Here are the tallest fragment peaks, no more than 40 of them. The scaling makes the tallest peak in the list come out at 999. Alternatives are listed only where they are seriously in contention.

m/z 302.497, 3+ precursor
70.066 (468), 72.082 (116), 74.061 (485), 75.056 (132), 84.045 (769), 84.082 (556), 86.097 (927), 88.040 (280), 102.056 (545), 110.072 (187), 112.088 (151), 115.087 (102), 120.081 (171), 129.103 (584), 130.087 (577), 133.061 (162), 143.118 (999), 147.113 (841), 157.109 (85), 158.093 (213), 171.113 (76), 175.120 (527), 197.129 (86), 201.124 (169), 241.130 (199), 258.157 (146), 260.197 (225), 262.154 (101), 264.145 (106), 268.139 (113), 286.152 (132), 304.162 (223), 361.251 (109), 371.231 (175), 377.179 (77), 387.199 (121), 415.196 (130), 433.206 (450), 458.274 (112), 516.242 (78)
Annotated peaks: immonium L/I = 86.097, y1+ = 147.113, immonium E-H2O = 84.045, y1-H2O+ = 129.103, y1-NH3+ = 130.087, immonium K-NH3 = 84.082, immonium E = 102.056, y1++ = 74.061, y2+ = 260.197, b2-NH3+ = 241.130, y3-H2O+ = 371.231, immonium R-NH3 = 112.088, b2+ = 258.157, internal-REE = 415.196, b3+ = 387.199, b4+ = 516.242
Sequences that fit:
1) TREEELK selected as M+1 (high)
Modified residues: none
Molecular formula: C37H65N11O15
Matched intensity: 56%
Neutral mass: 904.469 Da (M+1 peak)

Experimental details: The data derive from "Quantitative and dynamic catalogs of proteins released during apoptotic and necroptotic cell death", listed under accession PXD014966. Taxonomy: Homo sapiens. The sample: time: 7 h; method: label-free. Cleavage enzyme: trypsin. Acquired with HCD fragmentation.